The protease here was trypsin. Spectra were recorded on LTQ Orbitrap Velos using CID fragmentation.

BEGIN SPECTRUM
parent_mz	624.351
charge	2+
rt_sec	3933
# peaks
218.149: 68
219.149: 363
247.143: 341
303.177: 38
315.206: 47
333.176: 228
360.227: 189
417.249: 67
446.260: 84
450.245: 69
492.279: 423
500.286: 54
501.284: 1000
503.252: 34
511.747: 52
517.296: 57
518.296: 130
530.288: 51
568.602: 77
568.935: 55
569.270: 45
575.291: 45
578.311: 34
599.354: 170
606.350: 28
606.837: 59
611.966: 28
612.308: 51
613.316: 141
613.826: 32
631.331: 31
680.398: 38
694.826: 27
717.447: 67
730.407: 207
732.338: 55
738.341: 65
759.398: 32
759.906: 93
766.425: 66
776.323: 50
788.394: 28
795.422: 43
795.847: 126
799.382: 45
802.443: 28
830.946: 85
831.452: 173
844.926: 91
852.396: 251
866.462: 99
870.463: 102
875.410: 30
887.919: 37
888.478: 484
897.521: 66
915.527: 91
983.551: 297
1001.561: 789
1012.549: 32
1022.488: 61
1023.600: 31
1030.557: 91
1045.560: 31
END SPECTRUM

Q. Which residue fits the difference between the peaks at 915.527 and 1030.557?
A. For a gap of 115.030, the match is aspartate (D), with residue mass 115.027.

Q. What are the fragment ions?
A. y2 = 218.149 | y3 = 333.176 | y4 = 446.260 | y5 = 517.296 | y7 = 730.407 | y8 = 831.452 | y9 = 888.478 | y10 = 1001.561 | y10(2+) = 501.284 | b2 = 247.143 | b3 = 360.227 | b4 = 417.249 | b5 = 518.296 | b8 = 802.443 | b9 = 915.527 | b10 = 1030.557 | y9-18 = 870.463 | y10-18 = 983.551 | y10-18(2+) = 492.279 | b5-18 = 500.286 | b6-18 = 599.354 | b9-18 = 897.521 | b10-18 = 1012.549 | a2 = 219.149

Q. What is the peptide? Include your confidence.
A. FVLGTVNAIDAK
Probability correct: 99%

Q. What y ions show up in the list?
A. y2, y3, y4, y5, y7, y8, y9 and y10.